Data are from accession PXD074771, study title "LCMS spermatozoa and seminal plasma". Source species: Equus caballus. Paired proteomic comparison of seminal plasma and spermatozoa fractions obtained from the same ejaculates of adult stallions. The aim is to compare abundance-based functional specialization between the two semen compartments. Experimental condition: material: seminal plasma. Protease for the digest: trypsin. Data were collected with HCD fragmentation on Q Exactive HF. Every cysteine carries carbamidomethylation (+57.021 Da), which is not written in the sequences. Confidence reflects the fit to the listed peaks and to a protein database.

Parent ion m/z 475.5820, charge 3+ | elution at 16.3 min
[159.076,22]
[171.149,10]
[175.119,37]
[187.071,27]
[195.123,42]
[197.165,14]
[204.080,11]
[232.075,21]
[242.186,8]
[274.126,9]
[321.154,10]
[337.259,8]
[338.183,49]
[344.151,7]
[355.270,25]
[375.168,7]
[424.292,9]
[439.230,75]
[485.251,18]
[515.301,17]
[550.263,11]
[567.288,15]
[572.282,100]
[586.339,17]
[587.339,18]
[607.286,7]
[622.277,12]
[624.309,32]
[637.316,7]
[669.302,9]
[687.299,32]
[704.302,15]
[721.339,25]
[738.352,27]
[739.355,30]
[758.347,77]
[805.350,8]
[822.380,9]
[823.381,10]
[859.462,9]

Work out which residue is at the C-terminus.
Arginine, i.e. R.

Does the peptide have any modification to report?
Nope.

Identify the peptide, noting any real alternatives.
KLICATNGQTYR (almost certain, 99%)

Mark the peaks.
y3+ at 439.230 | y2+ at 338.183 | y1+ at 175.119 | y5+ at 624.309 | y6+ at 738.352 | b3+ at 355.270 | CA internal at 232.075 | b5+ at 586.339 | b4+ at 515.301 | y4+ at 567.288 | y4-NH3+ at 550.263 | CA-CO internal at 204.080 | y2-NH3+ at 321.154 | y7-NH3+ at 822.380 | b3-H2O+ at 337.259 | b2+ at 242.186 | y5-NH3+ at 607.286

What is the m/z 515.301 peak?
Identity of m/z 515.301: b4+ - the first 4 residues (KLIC), charge 1+.